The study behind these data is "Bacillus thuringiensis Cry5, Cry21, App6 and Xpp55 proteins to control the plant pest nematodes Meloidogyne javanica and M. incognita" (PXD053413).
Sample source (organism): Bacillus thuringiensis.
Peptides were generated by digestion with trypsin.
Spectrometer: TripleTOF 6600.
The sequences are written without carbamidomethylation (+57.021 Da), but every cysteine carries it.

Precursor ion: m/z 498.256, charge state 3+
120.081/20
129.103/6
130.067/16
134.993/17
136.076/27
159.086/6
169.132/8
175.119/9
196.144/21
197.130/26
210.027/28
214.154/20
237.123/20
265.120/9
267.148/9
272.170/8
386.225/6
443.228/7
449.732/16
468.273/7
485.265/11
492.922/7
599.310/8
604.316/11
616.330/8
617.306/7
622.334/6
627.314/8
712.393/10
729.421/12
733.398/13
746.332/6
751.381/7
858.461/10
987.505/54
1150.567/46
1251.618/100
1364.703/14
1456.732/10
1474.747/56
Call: QLTYEELMGRPR
P(correct): 99%
Modifications: none; Chemical formula: C64H105N19O20S; Calculated monoisotopic mass: 1491.7504 Da; Matched intensity: 54%; Backbone bonds with an ion: 9 of 11; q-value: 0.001; Residues the ladder does not order: M8-R10
Ions assigned:
120.081/20 [?]
129.103/6 [?]
130.067/16 [?]
134.993/17 [?]
136.076/27 [imm Y]
159.086/6 [?]
169.132/8 [?]
175.119/9 [y1]
196.144/21 [?]
197.130/26 [?]
210.027/28 [?]
214.154/20 [a2]
237.123/20 [int. TY-CO]
265.120/9 [int. TY]
267.148/9 [?]
272.170/8 [y2]
386.225/6 [?]
443.228/7 [?]
449.732/16 [?]
468.273/7 [y4-NH3]
485.265/11 [?]
492.922/7 [?]
599.310/8 [y5-NH3]
604.316/11 [?]
616.330/8 [y5]
617.306/7 [y10-H2O++]
622.334/6 [?]
627.314/8 [?]
712.393/10 [y6-NH3]
729.421/12 [y6]
733.398/13 [?]
746.332/6 [b6-H2O]
751.381/7 [?]
858.461/10 [y7]
987.505/54 [y8]
1150.567/46 [y9]
1251.618/100 [y10]
1364.703/14 [y11]
1456.732/10 [?]
1474.747/56 [?]